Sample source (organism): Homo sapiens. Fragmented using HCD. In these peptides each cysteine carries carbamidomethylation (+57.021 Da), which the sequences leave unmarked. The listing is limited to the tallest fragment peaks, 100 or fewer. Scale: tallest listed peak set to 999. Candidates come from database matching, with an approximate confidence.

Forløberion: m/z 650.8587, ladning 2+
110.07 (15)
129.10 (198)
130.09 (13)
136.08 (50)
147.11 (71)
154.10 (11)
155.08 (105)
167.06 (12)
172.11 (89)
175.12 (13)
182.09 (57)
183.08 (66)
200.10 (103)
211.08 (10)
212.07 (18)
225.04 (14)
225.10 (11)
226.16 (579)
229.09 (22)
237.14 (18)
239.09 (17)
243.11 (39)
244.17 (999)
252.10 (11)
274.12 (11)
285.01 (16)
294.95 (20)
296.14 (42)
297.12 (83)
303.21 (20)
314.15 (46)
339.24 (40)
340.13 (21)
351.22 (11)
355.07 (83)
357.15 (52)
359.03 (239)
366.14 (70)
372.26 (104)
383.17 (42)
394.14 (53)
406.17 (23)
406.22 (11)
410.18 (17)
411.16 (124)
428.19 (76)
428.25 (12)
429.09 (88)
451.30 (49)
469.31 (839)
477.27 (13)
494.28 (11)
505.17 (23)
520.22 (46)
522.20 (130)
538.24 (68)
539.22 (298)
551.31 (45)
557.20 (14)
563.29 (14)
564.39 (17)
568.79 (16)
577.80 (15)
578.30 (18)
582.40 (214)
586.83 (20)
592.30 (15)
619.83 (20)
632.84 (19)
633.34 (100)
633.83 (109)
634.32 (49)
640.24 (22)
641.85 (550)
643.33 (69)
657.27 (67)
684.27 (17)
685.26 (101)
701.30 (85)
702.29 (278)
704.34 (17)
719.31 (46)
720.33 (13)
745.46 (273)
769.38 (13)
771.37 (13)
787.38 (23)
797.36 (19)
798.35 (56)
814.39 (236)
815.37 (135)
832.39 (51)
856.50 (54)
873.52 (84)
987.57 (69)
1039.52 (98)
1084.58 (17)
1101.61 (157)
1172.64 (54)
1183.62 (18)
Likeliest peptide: QANNQYIPKPK
Posterior probability: 99%
PTMs: none; Elemental formula: C58H93N17O17; Monoisotopic mass: 1299.6935 Da; Precursor mass error: +7.2 ppm; Intensity explained: 78%; Bond coverage: 10 of 10; Species: Homo sapiens; Residues whose order the peaks leave open: none
Peaks accounted for: 244.17 = y2, 469.31 = y4, 226.16 = y2-H2O, 641.85 = parent-H2O++, 539.22 = b5-NH3, 702.29 = b6-NH3, 745.46 = y6, 814.39 = b7-H2O, 582.40 = y5, 129.10 = y1-H2O, 1101.61 = y9, 815.37 = b7-NH3, 411.16 = b4-NH3, 372.26 = y3, 200.10 = b2, 1039.52 = b9-H2O, 172.11 = a2, 701.30 = b6-H2O, 873.52 = y7, 297.12 = b3-NH3, 428.19 = b4, 147.11 = y1, 987.57 = y8, 538.24 = b5-H2O, 183.08 = b2-NH3, 182.09 = b2-H2O, 1172.64 = y10, 856.50 = y7-NH3, 357.15 = int. NNQ, 832.39 = b7, 136.08 = immonium Y, 451.30 = y4-H2O, 719.31 = b6, 314.15 = b3, 520.22 = int. NNQY, 551.31 = y9++, 296.14 = b3-H2O, 339.24 = int. IPK, 243.11 = int. NQ, 406.17 = int. NQY, 229.09 = int. NN, 586.83 = y10++, 578.30 = y10-NH3++, 410.18 = b4-H2O, 1084.58 = y9-NH3, 568.79 = b10-H2O++, 577.80 = b10++, 130.09 = y1-NH3, 494.28 = y8++